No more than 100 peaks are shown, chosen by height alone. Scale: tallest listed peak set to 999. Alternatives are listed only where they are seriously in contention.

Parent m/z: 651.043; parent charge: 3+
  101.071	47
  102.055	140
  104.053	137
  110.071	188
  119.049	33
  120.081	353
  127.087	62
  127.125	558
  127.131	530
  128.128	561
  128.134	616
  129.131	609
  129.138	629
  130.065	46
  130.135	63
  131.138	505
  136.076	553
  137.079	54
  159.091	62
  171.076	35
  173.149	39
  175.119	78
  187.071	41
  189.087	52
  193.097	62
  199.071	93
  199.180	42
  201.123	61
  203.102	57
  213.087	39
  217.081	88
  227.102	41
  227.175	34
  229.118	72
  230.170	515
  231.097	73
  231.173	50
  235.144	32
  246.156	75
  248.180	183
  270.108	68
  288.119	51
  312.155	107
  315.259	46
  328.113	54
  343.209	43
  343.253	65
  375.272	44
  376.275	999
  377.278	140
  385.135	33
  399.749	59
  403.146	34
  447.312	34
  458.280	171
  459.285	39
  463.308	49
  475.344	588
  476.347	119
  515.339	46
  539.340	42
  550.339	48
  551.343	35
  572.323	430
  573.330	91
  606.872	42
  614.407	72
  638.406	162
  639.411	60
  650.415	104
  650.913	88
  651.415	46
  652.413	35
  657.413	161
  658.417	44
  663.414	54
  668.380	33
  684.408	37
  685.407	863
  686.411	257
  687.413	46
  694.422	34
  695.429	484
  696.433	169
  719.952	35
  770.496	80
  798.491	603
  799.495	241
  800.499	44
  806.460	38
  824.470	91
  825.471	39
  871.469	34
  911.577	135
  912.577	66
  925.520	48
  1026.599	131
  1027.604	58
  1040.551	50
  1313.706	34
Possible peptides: {"[TMT6plex]-LDNLLLDTEGYVK[TMT6plex]": "firm"}
Modified residues: a TMT 6/10/11-plex tag on the N-terminus and a TMT 6/10/11-plex tag on K13
Formula: C83[13C]8H149N17[15N]2O27
Monoisotopic mass: 1950.1079 Da
Share of listed intensity explained: 83%
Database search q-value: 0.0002
Observed mass: 1950.107 Da
Order not shown by the fragments: none
Explained peaks:
102.06	immonium E
127.13	reporter ion
127.13	reporter ion
128.13	reporter ion
128.13	reporter ion
129.13	reporter ion
129.14	reporter ion
130.14	reporter ion
131.14	reporter ion
136.08	immonium Y
137.08	immonium Y isotope
187.07	EG internal
189.09	DT-CO internal
199.07	DT-H2O internal
199.18	LL-CO internal
201.12	LD-CO internal
203.10	TE-CO internal
213.09	TE-H2O internal
217.08	DT internal
227.18	LL internal
229.12	LD internal
230.17	intact tag
231.10	TE internal
231.17	intact tag isotope
270.11	TEG-H2O internal
288.12	TEG internal
315.26	a1
343.25	b1
376.28	y1
377.28	y1 isotope
403.15	DTEG internal
458.28	b2
459.29	b2 isotope
475.34	y2
476.35	y2 isotope
572.32	b3
573.33	b3 isotope
638.41	y3
639.41	y3 isotope
657.41	a4
658.42	a4 isotope
668.38	b4-NH3
685.41	b4
686.41	b4 isotope
687.41	b4 2nd isotope
695.43	y4
696.43	y4 isotope
770.50	a5
798.49	b5
799.50	b5 isotope
800.50	b5 2nd isotope
806.46	y5-H2O
824.47	y5
825.47	y5 isotope
911.58	b6
912.58	b6 isotope
925.52	y6
1026.60	b7
1027.60	b7 isotope
1040.55	y7
1313.71	b10

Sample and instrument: organism=Oreochromis niloticus niloticus. Sample details: fraction: 10. Protein cleavage by trypsin. Instrument: Q Exactive (fragmentation by HCD).